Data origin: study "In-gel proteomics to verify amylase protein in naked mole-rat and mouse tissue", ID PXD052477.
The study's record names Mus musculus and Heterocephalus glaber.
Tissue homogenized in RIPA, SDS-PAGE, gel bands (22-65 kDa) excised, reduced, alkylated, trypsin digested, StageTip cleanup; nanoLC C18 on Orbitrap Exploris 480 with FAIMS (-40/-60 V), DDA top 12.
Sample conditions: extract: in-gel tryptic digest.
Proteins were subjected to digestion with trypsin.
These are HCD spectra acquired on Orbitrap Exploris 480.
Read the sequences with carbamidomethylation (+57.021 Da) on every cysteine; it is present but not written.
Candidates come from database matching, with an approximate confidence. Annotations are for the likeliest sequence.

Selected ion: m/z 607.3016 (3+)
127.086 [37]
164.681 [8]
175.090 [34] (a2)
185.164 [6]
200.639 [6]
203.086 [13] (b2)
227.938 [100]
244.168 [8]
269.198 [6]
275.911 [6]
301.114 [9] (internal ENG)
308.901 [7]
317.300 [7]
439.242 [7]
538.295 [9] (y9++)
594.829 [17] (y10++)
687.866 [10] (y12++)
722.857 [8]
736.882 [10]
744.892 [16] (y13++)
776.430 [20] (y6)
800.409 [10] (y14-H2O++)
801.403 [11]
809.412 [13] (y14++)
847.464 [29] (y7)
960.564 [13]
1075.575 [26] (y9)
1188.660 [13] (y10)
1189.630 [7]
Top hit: AMENGEIDLASEEKKR 99%
Formula: C74H126N22O29S
Monoisotopic mass: 1818.8782 Da
Matched intensity: 47%
Backbone bonds with an ion: 7 of 15
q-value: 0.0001
Measured neutral mass: 1818.883 Da
Order taken from the database: A1-M2, G5-E6, D8-L9, S11-R16